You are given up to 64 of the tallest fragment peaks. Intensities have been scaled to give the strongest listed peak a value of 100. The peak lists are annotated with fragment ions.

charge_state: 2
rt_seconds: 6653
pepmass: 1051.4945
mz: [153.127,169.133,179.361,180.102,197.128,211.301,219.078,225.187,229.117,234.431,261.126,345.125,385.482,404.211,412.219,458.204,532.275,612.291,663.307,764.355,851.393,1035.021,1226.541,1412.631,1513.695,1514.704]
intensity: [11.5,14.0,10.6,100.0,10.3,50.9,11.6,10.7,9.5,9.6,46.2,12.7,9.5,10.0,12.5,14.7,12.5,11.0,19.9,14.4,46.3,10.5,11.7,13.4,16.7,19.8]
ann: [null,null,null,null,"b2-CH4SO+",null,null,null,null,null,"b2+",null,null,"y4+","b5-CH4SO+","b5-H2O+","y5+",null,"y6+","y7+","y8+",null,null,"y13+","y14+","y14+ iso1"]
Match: LM(ox)AGSITADEFVSTMQDAAK (strong, 90%)
Explained intensity: 45% | Order taken from the database: L1-M2, A3-I6, A8-V12, D17-K20

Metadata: Multi-omics study (metagenomics, metatranscriptomics, metabolomics and metaproteomics) of fecal microbiomes from people with Parkinson's disease, people with idiopathic REM sleep behaviour disorder (a prodrome of Parkinson's disease) and healthy controls. These runs are label-free metaproteomics of stool samples, aimed at functional differences of the gut microbiome between the groups. The sample: organism: human gut metagenome; material: feces; clinical group: idiopathic REM sleep behaviour disorder. The protease used was trypsin. The experiment used Q Exactive HF as its mass spectrometer.